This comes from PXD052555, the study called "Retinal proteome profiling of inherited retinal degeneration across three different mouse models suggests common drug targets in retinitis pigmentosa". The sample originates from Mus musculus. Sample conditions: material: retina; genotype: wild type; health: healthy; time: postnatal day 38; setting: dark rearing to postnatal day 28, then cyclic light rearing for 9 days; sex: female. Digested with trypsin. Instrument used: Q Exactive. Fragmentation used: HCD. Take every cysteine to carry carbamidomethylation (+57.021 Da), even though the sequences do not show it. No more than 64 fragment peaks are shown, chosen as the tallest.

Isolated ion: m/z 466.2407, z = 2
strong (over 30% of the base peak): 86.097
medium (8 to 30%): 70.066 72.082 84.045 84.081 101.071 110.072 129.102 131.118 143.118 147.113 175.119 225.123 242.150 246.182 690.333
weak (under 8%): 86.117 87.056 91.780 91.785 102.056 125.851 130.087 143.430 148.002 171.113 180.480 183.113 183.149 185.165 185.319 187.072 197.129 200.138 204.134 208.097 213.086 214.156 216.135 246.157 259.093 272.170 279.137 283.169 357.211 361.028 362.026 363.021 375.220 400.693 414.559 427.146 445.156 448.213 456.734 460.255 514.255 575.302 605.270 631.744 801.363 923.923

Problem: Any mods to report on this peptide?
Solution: No modifications to list.

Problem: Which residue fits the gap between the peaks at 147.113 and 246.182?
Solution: gap=99.069; residue=valine (V); residue mass=99.068

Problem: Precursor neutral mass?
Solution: Mass (neutral) 930.467 Da, computed as (m/z − 1.00728) × 2.

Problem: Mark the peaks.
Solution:
- y1 +K, 147.113
- y2 +V, 246.182
- y3 +E, 375.220
- y5 +AE, 575.302
- y6 +D, 690.333
- b2 +LQ, 242.150
- y1-H2O, 129.102
- y1-NH3, 130.087
- y3-H2O, 357.211
- y7-NH3, 801.363
- y7-H2O^2, 400.693
- b2-NH3, 225.123
- a2, 214.156
- int(DA), 187.072
- int(EE), 259.093
- int(DAEE), 445.156
- imm V, 72.082
- imm E-H2O, 84.045
- imm K-NH3, 84.081
- imm L/I, 86.097
- imm Q, 101.071
- imm E, 102.056

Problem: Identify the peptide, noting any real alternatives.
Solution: {"LQDAEEVK": "99%"}